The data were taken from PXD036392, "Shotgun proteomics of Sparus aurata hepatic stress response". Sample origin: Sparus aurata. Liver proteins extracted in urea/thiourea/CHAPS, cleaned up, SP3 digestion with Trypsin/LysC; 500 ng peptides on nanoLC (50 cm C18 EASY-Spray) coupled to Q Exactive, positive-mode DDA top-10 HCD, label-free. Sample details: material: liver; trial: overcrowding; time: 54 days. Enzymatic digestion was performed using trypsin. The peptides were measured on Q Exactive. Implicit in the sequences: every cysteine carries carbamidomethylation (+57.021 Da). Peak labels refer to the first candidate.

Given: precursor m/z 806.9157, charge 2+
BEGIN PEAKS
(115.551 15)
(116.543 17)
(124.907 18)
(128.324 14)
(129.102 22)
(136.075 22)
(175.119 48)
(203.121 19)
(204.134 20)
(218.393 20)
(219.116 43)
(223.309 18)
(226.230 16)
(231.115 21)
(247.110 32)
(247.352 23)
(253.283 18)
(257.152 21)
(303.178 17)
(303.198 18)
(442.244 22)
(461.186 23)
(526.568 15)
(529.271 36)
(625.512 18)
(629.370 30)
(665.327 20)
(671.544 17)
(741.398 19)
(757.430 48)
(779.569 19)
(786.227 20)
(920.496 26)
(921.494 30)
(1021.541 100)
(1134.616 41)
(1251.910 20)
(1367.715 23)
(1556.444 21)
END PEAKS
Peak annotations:
m/z 136.075: immonium Y
m/z 175.119: y_1
m/z 203.121: a_2
m/z 231.115: b_2
m/z 461.186: b_4-H2O
m/z 629.370: y_6
m/z 741.398: y_13++
m/z 757.430: y_7
m/z 920.496: y_8
m/z 921.494: y_8 isotope
m/z 1021.541: y_9
m/z 1134.616: y_10
Hits: {"MVM[+15.9949]TLTYQGVQAVR": "70%", "M[+15.9949]VMTLTYQGVQAVR": "30%"}